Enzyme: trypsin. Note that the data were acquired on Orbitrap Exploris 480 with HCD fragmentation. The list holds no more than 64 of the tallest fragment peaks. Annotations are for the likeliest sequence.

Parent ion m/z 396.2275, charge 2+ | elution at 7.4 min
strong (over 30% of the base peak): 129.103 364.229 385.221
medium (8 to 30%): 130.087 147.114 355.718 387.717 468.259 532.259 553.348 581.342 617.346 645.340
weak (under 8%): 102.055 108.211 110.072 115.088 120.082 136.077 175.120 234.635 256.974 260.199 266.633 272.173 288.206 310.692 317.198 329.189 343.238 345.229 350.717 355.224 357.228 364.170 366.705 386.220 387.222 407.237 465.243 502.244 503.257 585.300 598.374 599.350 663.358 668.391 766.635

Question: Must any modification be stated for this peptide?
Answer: Affirmative: oxidation on M5.

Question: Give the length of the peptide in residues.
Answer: Residues: 7.

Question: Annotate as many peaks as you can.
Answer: y1-H2O (129.103), y1-NH3 (130.087), y1 (147.114), y2 (260.199), b5^2 (266.633), y3-CH4SO (343.238), a4 (357.228), parent-CH4SO^2 (364.229), b4 (385.221), parent-H2O^2 (387.222), parent-NH3^2 (387.717), y3 (407.237), b5-CH4SO (468.259), b5 (532.259), b6-CH4SO (581.342), a6 (617.346), b6 (645.340), y6 (663.358)

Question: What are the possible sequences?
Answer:
* KAQGM[Oxidation]LK 90%

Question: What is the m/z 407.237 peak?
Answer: m/z 407.237 is labelled y3, which refers to the last 3 residues (MLK), charge 1+.